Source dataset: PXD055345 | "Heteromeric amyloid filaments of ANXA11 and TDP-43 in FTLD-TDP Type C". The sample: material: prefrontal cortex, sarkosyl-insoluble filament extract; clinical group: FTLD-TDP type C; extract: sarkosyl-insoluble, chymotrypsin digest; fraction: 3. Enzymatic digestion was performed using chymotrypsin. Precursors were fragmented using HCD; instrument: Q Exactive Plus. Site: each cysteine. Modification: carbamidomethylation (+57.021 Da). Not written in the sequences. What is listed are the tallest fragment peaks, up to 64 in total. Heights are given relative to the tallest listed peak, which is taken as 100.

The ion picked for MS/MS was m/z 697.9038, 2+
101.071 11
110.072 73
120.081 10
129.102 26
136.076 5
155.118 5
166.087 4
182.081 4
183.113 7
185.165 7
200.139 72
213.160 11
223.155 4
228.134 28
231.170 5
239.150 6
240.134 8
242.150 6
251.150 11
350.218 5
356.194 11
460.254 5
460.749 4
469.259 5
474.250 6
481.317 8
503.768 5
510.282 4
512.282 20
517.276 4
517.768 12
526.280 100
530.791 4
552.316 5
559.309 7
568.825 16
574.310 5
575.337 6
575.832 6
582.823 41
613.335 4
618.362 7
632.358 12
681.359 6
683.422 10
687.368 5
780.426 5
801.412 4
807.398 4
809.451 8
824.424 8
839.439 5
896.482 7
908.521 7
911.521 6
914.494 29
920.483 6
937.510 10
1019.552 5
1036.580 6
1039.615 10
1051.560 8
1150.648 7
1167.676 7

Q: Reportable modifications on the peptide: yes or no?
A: The answer is no.

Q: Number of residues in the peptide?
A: Number of residues: 12.

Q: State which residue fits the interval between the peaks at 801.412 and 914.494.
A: The gap equals 113.082 and corresponds to leucine or isoleucine (L/I), which has a residue mass of 113.084.

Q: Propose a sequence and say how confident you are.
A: NIQKESTLHLVL (confident)

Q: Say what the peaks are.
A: 101.071 imm(Q), 110.072 imm(H), 200.139 a2, 213.160 y2-H2O, 223.155 int(LH-CO), 228.134 b2, 231.170 y2, 242.150 int(IQ), 251.150 int(LH), 350.218 int(HLV), 356.194 b3, 481.317 y4, 517.276 b9-H2O^2, 517.768 b9-NH3^2, 526.280 b9^2, 574.310 b10-NH3^2, 575.337 y10-H2O^2, 575.832 y10-NH3^2, 582.823 b10^2, 613.335 b5, 632.358 b11^2, 801.412 b7, 896.482 b8-H2O, 911.521 y8, 914.494 b8, 1039.615 y9, 1051.560 b9, 1150.648 y10-NH3, 1167.676 y10

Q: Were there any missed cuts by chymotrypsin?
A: Yes, 2; the enzyme did not cut after L8 and L10.

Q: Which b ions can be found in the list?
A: b2, b3, b5, b7, b8, b9, b10 and b11.

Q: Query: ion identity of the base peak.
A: For m/z 526.280, the assignment is b9^2: the first 9 residues (NIQKESTLH), charge 2+.